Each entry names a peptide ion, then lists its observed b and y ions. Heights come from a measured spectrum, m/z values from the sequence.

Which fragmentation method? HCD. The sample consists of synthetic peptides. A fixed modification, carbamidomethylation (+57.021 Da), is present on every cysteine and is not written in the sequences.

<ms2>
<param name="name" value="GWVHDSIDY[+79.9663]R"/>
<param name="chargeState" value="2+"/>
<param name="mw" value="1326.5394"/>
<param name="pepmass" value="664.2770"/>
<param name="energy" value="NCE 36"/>
<mz>175.1190 244.1080 298.1348 418.1486 493.1924 533.1755 542.7266 595.2623 646.2596 682.2944 733.2916 848.3186 910.4053 985.3775 1084.4459</mz>
<I>34.01 64.01 2.00 100.00 48.00 8.00 8.00 2.00 10.00 5.00 64.99 60.99 2.00 33.01 8.00</I>
<assignment>"y1" "b2" "b5++" "y2" "y7++" "y3" "y8++" "b5" "y4" "b6" "y5" "y6" "b8" "y7" "y8"</assignment>
</ms2>

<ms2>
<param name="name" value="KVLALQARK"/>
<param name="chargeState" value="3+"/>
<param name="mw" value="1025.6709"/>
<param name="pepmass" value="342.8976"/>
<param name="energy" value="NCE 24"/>
<mz>147.1128 251.6584 303.2139 308.2005 343.7190 374.2510 400.2610 412.2918 449.7953 502.3096 525.3759 615.3937 686.4308</mz>
<I>16.00 6.00 6.00 17.00 29.00 54.00 95.02 37.01 100.00 73.00 20.00 18.99 31.01</I>
<assignment>"y1" "y4++" "y2" "y5++" "y6++" "y3" "y7++" "b4" "y8++" "y4" "b5" "y5" "y6"</assignment>
</ms2>

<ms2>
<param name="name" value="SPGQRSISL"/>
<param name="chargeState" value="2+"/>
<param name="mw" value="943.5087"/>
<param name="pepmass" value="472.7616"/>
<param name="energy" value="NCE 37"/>
<mz>132.1019 185.0921 219.1339 242.1135 263.6403 307.1562 363.6983 370.1721 407.2143 429.2456 526.2732 575.3511 613.3052 703.4097 726.3893 760.4312 813.4213 857.4839</mz>
<I>31.01 16.00 37.99 3.00 12.00 6.00 12.00 2.00 1.00 18.01 17.00 10.00 21.00 14.00 16.00 100.00 5.00 10.00</I>
<assignment>"y1" "b2" "y2" "b3" "b5++" "b6++" "b7++" "b4" "b8++" "y8++" "b5" "y5" "b6" "y6" "b7" "y7" "b8" "y8"</assignment>
</ms2>

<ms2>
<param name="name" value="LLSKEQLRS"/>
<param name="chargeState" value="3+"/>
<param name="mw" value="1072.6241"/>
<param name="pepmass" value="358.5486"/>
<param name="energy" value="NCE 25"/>
<mz>227.1754 262.1510 375.2350 380.7192 424.2352 480.7773 503.2936 632.3362 760.4312 847.4632</mz>
<I>5.00 2.00 3.00 18.01 100.00 73.00 11.00 37.99 5.00 4.00</I>
<assignment>"b2" "y2" "y3" "y6++" "y7++" "y8++" "y4" "y5" "y6" "y7"</assignment>
</ms2>

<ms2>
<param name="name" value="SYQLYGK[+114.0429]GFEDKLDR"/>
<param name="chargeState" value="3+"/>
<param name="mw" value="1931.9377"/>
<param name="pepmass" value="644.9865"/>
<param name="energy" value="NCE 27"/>
<mz>175.1190 251.1026 290.1459 379.1612 388.2009 403.2299 490.2458 492.2453 531.3250 611.3148 639.8255 646.3519 655.3086 721.3572 775.3945 777.8992 841.9285 922.4629 923.4601 979.4843 1011.4894 1278.6437</mz>
<I>10.00 18.99 1.00 22.00 2.00 4.00 11.00 9.00 7.00 11.00 62.01 6.00 2.00 100.00 5.00 81.98 48.00 3.00 2.00 18.99 2.00 3.00</I>
<assignment>"y1" "b2" "y2" "b3" "y6++" "y3" "y8++" "b4" "y4" "y9++" "y10++" "y5" "b5" "y11++" "y6" "y12++" "y13++" "y7" "y14++" "y8" "b8" "y10"</assignment>
</ms2>

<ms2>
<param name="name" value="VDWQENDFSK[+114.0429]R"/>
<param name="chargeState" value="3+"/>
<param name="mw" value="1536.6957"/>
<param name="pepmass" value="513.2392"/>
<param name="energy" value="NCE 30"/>
<mz>175.1190 215.1026 326.1823 401.1819 417.2568 440.7172 504.2889 529.2405 569.2678 651.3573 658.2831 662.3074 719.8209 766.3842 880.4272 1009.4697 1137.5283</mz>
<I>30.00 33.01 8.00 7.00 21.00 4.00 100.00 7.00 9.00 49.00 5.00 14.00 11.00 29.00 25.00 39.99 10.00</I>
<assignment>"y1" "b2" "y4++" "b3" "y2" "y6++" "y3" "b4" "y8++" "y4" "b5" "y9++" "y10++" "y5" "y6" "y7" "y8"</assignment>
</ms2>

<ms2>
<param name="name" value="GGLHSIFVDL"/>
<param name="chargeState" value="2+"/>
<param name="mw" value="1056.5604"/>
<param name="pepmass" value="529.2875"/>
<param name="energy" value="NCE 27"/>
<mz>132.1019 247.1288 346.1973 356.6925 365.1932 406.2267 452.2252 463.7402 493.2657 565.3093 712.3777 811.4461 926.4730</mz>
<I>41.99 100.00 6.00 6.00 8.00 5.00 9.00 16.00 2.00 22.00 68.99 68.02 54.00</I>
<assignment>"y1" "y2" "y3" "b7++" "b4" "b8++" "b5" "b9++" "y4" "b6" "b7" "b8" "b9"</assignment>
</ms2>

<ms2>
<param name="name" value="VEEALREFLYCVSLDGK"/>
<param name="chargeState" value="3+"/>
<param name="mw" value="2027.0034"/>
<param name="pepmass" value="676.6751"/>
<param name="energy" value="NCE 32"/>
<mz>147.1128 204.1343 229.1183 319.1612 358.1609 389.6918 414.2165 429.1980 432.2453 471.2235 487.7507 519.2773 542.2820 544.2928 618.3457 698.3832 743.8716 755.3740 778.3763 800.4136 827.4258 835.9322 900.4535 941.4397 964.9747 974.4942 1054.5238 1087.5782 1250.6416 1410.6722 1596.7727</mz>
<I>22.00 81.01 71.00 97.02 10.00 9.00 12.00 3.00 27.00 7.00 4.00 77.00 3.00 4.00 46.00 9.00 7.00 2.00 58.98 17.00 23.00 29.00 100.00 35.01 52.98 40.99 8.00 47.00 17.00 5.00 11.00</I>
<assignment>"y1" "y2" "b2" "y3" "b3" "y7++" "b7++" "b4" "y4" "y8++" "b8++" "y5" "b5" "b9++" "y6" "b6" "y12++" "b12++" "y7" "y13++" "b7" "y14++" "y15++" "y8" "y16++" "b8" "y9" "b9" "b10" "b11" "b13"</assignment>
</ms2>

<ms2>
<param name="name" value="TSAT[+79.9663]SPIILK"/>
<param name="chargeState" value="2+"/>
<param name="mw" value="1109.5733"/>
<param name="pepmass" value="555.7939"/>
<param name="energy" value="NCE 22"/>
<mz>147.1128 189.0870 260.1241 260.1969 373.2809 441.1381 461.7541 505.2701 528.1701 583.4178 670.4498 738.3069 851.4638 922.5009 964.4751 1009.5330</mz>
<I>43.99 81.98 12.00 54.00 29.00 12.00 58.98 70.02 8.00 56.98 64.99 8.00 36.01 100.00 12.00 12.00</I>
<assignment>"y1" "b2" "b3" "y2" "y3" "b4" "y8++" "y9++" "b5" "y5" "y6" "b7" "y7" "y8" "b9" "y9"</assignment>
</ms2>

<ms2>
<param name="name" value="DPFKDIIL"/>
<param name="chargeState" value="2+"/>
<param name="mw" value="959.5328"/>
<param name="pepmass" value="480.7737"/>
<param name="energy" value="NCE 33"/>
<mz>132.1019 213.0870 245.1860 360.1554 488.2504 603.2773 716.3614 829.4454</mz>
<I>47.00 10.00 9.00 9.00 17.00 41.99 100.00 15.00</I>
<assignment>"y1" "b2" "y2" "b3" "b4" "b5" "b6" "b7"</assignment>
</ms2>

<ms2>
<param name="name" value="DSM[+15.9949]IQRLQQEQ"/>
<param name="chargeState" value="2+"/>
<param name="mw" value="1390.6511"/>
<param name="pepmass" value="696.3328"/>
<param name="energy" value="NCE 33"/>
<mz>147.0764 203.0663 276.1190 350.1017 374.1763 404.1776 430.7184 463.1857 494.7477 532.2361 558.7770 645.3203 747.3454 801.4213 860.4294 929.4799 988.4880 1042.5640 1116.5466 1245.5892</mz>
<I>100.00 6.00 14.00 52.00 4.00 10.00 2.00 5.00 4.00 3.00 5.00 1.00 20.00 23.00 15.00 24.00 27.00 17.00 12.00 7.00</I>
<assignment>"y1" "b2" "y2" "b3" "b6++" "y3" "b7++" "b4" "b8++" "y4" "b9++" "y5" "b6" "y6" "b7" "y7" "b8" "y8" "b9" "b10"</assignment>
</ms2>